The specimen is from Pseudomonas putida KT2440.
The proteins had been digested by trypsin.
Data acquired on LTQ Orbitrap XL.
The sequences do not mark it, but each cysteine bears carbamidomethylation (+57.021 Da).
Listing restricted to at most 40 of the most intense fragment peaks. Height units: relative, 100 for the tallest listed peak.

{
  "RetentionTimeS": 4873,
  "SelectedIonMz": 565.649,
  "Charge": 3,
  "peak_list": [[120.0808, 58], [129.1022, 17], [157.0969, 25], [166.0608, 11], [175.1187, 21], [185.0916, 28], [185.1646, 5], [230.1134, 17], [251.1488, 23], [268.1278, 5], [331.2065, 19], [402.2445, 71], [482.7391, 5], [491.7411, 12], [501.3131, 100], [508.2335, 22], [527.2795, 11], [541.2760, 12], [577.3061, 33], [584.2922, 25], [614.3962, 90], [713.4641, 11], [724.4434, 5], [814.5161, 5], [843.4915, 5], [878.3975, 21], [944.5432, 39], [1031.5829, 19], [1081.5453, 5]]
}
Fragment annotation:
m/z 175.12: y_1+ +R
m/z 331.21: y_3+ +GV
m/z 402.24: y_4+ +A
m/z 501.31: y_5+ +V
m/z 614.40: y_6+ +I
m/z 713.46: y_7+ +V
m/z 814.52: y_8+ +T
m/z 584.29: b_5+
m/z 491.74: b_9++
m/z 1081.55: b_10+ +V
m/z 541.28: b_10++
m/z 482.74: b_9-H2O++
m/z 129.10: int. GV-CO
m/z 157.10: int. GV
m/z 120.08: immonium F
Peptide: FGKNHPAETVIVAGVR
Confidence in the match: 99%
Close rivals: none
PTMs: none
Theoretical neutral mass: 1693.9264 Da
Explained intensity: 66%
From protein: Quinolinate synthase (nadA, A5VZW1)
Position in protein: 75-90